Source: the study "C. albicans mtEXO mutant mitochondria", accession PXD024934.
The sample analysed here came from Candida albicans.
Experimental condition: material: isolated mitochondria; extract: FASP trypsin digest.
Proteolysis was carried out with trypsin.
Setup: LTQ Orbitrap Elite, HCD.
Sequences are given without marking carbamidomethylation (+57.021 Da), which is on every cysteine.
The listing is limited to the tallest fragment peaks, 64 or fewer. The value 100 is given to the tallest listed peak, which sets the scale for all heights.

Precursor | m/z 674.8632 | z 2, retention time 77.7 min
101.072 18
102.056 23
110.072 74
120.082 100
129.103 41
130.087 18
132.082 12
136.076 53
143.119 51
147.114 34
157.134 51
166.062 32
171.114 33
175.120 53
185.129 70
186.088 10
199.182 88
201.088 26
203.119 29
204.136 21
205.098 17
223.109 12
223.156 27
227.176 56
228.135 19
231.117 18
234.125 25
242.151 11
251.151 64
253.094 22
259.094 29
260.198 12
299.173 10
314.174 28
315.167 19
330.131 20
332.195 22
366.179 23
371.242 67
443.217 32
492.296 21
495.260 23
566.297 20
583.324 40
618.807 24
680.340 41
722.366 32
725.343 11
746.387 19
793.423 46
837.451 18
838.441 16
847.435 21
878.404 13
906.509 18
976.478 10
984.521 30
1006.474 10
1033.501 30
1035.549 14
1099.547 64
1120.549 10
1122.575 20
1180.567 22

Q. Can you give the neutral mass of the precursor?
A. With 1.00728 as the proton mass, (m/z − 1.00728) × 2 = 1347.712 Da.

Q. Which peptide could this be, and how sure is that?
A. LAEEIINAYQGK
Estimated confidence: 0.99

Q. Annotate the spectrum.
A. {"147.114": "y1", "204.136": "y2", "332.195": "y3", "495.260": "y4", "566.297": "y5", "680.340": "y6", "793.423": "y7", "906.509": "y8", "1035.549": "y9", "185.129": "b2", "314.174": "b3", "443.217": "b4", "129.103": "y1-H2O", "130.087": "y1-NH3", "315.167": "y3-NH3", "157.134": "a2", "299.173": "internal INA", "330.131": "internal AEE", "101.072": "immonium Q", "102.056": "immonium E", "136.076": "immonium Y"}

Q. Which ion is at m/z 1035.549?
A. You are looking at y9 at m/z 1035.549, which corresponds to the last 9 residues (EIINAYQGK), charge 1+.

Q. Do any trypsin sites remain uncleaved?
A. There are none.

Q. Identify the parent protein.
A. Small ribosomal subunit protein uS7m (CAALFM_C505250CA, Q5AK02), residues 217 to 228.